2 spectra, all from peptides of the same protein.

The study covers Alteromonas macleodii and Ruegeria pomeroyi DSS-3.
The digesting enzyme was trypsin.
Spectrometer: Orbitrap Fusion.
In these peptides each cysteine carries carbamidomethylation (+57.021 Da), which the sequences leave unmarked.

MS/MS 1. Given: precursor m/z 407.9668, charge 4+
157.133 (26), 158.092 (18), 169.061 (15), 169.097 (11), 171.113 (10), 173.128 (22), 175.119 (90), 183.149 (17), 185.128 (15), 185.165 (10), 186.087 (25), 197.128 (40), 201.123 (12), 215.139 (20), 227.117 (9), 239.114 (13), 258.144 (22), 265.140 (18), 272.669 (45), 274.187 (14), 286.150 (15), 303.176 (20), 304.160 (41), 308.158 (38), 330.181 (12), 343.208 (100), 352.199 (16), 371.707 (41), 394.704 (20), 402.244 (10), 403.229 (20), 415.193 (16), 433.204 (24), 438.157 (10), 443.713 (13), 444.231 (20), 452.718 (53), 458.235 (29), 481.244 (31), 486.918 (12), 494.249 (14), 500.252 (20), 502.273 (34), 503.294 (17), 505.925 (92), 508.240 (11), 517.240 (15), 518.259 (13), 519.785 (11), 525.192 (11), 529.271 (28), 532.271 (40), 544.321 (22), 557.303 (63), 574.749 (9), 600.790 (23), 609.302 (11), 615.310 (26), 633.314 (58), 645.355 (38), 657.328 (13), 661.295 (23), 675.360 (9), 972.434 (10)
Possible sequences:
1) LGQLTGRDEDNVRR: 0.99
Explained peaks: {"158.092": "y1-NH3", "171.113": "b2", "175.119": "y1", "272.669": "y4++", "330.181": "y5++", "394.704": "y6++", "444.231": "y11+++", "486.918": "y12+++", "505.925": "y13+++", "600.790": "y10-NH3++", "609.302": "y10++", "657.328": "y11-NH3++"}

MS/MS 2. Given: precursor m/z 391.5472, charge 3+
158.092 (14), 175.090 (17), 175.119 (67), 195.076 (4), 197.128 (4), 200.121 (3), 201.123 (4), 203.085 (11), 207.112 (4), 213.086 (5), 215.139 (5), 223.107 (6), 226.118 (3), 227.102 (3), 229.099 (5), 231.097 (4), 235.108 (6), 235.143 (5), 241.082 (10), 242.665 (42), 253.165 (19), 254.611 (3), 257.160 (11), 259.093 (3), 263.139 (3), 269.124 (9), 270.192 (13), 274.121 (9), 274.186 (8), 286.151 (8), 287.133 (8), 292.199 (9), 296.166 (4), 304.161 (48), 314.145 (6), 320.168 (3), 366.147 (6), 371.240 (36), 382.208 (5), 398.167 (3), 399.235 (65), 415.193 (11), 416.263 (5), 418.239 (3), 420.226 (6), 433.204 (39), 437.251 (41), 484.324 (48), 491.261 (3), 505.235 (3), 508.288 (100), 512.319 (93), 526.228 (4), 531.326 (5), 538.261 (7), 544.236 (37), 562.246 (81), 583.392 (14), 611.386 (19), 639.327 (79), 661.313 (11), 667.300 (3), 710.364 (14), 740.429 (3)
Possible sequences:
1) IREIVEEER: 0.99
Explained peaks: {"158.092": "y1-NH3", "175.119": "y1", "200.121": "b3++", "231.097": "int(EE-CO)", "241.082": "int(EE-H2O)", "253.165": "b2-NH3", "259.093": "int(EE)", "270.192": "b2", "286.151": "y2-H2O", "287.133": "y2-NH3", "304.161": "y2", "371.240": "a3", "382.208": "b3-NH3", "399.235": "b3", "415.193": "y3-H2O", "433.204": "y3", "484.324": "a4", "512.319": "b4", "544.236": "y4-H2O", "562.246": "y4", "583.392": "a5", "611.386": "b5", "661.313": "y5", "740.429": "b6"}

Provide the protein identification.
Carbamoyl phosphate synthase large chain (carB, Q5LUX9, Ruegeria pomeroyi).

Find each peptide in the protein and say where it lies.
IREIVEEER (488-496), LGQLTGRDEDNVRR (523-536).

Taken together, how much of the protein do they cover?
Coverage by residue: 23 of 1122 (2%).